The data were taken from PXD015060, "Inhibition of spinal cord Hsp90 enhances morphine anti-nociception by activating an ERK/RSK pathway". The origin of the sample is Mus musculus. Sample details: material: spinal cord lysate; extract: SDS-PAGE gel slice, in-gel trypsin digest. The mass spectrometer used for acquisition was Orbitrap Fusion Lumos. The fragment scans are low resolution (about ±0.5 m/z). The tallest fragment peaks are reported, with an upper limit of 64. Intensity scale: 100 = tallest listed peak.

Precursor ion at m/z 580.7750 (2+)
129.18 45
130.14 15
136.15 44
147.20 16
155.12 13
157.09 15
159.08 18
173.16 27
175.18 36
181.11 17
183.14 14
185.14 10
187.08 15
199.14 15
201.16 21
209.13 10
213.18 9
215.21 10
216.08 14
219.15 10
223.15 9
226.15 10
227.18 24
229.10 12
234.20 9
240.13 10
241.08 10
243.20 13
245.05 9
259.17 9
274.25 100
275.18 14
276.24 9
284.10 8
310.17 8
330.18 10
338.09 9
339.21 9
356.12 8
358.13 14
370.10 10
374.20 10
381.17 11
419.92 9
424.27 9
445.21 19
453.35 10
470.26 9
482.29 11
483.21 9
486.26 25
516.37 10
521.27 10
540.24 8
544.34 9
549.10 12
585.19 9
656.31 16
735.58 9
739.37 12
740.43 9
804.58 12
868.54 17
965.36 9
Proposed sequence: M[+15.9949]PEMAVPDVR
Confidence in the match: 50%
Close rivals: MPEM[+15.9949]AVPDVR 45%
Positional isomers that this scan does not fully resolve.
Source protein: Periaxin (Prx, O55103)
Location: 622-631
Organism: Mus musculus
Peak assignments, taking the likeliest candidate: y2 = 274.25 | y1 = 175.18 | y4 = 486.26 | b2-H2O = 227.18 | y6 = 656.31 | y1-H2O = 157.09 | b3 = 374.20 | b2 = 245.05 | y5 = 585.19 | b3-H2O = 356.12